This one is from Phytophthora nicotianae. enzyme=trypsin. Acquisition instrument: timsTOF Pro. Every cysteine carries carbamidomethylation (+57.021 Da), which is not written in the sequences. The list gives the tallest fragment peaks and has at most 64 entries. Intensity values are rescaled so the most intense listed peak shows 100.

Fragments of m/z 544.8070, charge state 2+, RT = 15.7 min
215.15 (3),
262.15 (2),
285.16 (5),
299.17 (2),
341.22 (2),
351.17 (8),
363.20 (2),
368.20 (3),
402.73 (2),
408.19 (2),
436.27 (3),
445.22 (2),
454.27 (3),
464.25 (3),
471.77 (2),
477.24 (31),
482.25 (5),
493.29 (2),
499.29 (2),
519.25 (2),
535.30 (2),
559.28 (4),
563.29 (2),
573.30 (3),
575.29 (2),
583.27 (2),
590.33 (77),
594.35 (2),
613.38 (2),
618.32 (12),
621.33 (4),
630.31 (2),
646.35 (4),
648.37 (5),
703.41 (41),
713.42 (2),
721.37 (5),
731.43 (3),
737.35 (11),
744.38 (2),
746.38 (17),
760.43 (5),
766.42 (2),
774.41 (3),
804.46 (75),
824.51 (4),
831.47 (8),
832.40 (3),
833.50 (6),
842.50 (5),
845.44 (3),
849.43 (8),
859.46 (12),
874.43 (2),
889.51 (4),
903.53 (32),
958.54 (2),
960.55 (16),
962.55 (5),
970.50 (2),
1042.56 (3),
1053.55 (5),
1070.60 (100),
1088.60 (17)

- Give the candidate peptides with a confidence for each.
    QGVTIINTSR - very high, 99%

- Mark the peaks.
  262.15: y2
285.16: b3
341.22: int. IIN
363.20: y3
368.20: b4-H2O
402.73: y7++
471.77: y9-H2O++
477.24: y4
482.25: b5-NH3
499.29: b5
573.30: y5-NH3
590.33: y5
703.41: y6
804.46: y7
903.53: y8
960.55: y9

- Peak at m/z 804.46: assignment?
  The signal at m/z 804.46 corresponds to y7, namely the last 7 residues (TIINTSR), charge 1+.